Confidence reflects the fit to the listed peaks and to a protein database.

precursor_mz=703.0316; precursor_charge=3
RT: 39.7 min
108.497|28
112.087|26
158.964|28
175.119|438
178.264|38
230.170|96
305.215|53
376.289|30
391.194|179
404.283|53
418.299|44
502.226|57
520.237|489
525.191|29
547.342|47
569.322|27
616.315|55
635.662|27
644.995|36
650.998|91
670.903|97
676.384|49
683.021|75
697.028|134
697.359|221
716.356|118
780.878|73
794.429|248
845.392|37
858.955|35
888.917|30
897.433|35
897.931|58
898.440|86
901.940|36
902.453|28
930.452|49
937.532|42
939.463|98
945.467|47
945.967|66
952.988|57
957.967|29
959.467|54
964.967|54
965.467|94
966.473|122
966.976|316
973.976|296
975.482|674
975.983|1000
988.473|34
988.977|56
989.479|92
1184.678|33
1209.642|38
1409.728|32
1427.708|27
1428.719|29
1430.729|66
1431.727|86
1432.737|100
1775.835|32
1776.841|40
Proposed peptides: {"(tmtpro)-LEEAEK(tmtpro)AADESER + a sodium ion in place of a proton (+21.982 Da) (site open)": "probable"}
Labelled peaks:
108.497|28 = ?
112.087|26 = Imm-R-17
158.964|28 = ?
175.119|438 = y1
178.264|38 = ?
230.170|96 = ?
305.215|53 = tag ion
376.289|30 = ?
391.194|179 = y3
404.283|53 = ?
418.299|44 = b1
502.226|57 = y4-18
520.237|489 = y4
525.191|29 = ?
547.342|47 = b2
569.322|27 = ?
616.315|55 = ?
635.662|27 = ?
644.995|36 = ?
650.998|91 = ?
670.903|97 = ?
676.384|49 = b3
683.021|75 = ?
697.028|134 = parent-18(3+)
697.359|221 = parent-17(3+)
716.356|118 = y10(2+)
780.878|73 = y11(2+)
794.429|248 = b9(2+)
845.392|37 = y12(2+)
858.955|35 = b10(2+)
888.917|30 = ?
897.433|35 = ?
897.931|58 = ?
898.440|86 = b5
901.940|36 = ?
902.453|28 = ?
930.452|49 = ?
937.532|42 = ?
939.463|98 = ?
945.467|47 = ?
945.967|66 = ?
952.988|57 = ?
957.967|29 = ?
959.467|54 = ?
964.967|54 = ?
965.467|94 = ?
966.473|122 = ?
966.976|316 = ?
973.976|296 = ?
975.482|674 = ?
975.983|1000 = ?
988.473|34 = ?
988.977|56 = ?
989.479|92 = ?
1184.678|33 = ?
1209.642|38 = y8
1409.728|32 = ?
1427.708|27 = ?
1428.719|29 = ?
1430.729|66 = ?
1431.727|86 = ?
1432.737|100 = ?
1775.835|32 = ?
1776.841|40 = ?

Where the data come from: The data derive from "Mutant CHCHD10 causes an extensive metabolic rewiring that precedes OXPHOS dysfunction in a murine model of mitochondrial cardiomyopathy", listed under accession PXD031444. Organism of origin: Mus musculus. Sample conditions: material: heart. Proteins were subjected to digestion with trypsin. MS/MS on Orbitrap Fusion Lumos, fragmentation by HCD.